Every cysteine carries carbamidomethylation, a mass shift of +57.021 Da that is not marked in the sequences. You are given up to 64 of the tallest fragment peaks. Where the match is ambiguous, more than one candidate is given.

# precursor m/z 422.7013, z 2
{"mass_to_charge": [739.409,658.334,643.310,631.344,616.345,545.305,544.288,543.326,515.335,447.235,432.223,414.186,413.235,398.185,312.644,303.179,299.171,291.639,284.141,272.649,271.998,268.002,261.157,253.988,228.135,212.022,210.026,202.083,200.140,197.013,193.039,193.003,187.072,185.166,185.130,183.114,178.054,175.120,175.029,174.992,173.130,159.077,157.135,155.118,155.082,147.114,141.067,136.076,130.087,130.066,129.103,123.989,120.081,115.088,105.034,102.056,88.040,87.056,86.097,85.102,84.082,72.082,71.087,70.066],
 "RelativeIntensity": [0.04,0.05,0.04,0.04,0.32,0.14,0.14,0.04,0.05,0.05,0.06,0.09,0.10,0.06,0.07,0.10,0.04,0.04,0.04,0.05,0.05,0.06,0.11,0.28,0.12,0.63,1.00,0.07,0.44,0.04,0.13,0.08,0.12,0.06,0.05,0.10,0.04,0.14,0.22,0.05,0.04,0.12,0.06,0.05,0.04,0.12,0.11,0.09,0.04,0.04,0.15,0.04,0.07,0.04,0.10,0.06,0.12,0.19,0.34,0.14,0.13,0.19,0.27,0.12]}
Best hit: ADNPWNK
How sure: fairly confident
Next best: none
Molecular formula: C37H53N11O12; Bonds covered: 5 of 6; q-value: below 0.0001; Neutral mass: 843.388 Da; Residues the ladder does not order: A1-D2
Explained peaks:
* 70.066 = imm(P)
* 84.082 = imm(K-NH3)
* 87.056 = imm(N)
* 88.040 = imm(D)
* 129.103 = y1-H2O
* 130.087 = y1-NH3
* 147.114 = y1
* 159.077 = a2
* 187.072 = b2
* 261.157 = y2
* 272.649 = y4++
* 414.186 = precursor-NH3++
* 447.235 = y3
* 544.288 = y4
* 658.334 = y5

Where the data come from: Peptides were generated by digestion with trypsin. The spectra were recorded on Q Exactive.